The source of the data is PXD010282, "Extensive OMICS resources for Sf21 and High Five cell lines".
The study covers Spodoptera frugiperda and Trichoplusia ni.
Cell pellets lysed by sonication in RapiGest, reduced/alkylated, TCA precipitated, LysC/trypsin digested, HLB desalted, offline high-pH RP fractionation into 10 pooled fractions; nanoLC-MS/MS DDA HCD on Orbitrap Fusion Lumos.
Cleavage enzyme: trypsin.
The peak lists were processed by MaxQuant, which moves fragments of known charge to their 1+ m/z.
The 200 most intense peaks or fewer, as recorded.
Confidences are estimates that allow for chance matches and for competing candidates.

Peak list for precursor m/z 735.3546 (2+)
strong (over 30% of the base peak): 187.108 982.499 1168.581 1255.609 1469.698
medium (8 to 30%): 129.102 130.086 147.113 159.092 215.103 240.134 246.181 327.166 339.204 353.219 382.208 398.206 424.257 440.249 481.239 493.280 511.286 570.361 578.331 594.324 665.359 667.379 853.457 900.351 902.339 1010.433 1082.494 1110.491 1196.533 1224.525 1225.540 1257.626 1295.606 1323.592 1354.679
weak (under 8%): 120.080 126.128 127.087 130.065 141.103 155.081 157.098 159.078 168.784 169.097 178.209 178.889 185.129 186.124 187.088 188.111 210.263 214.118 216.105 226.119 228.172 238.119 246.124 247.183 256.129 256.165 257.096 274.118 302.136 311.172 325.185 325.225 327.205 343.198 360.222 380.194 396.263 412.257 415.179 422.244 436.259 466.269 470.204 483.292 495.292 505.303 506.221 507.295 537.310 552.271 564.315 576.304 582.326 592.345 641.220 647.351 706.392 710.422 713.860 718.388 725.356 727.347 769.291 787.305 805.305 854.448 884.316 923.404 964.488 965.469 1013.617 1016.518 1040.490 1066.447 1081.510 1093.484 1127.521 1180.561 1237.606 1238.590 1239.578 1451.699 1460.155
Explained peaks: -
Leading candidate: unidentified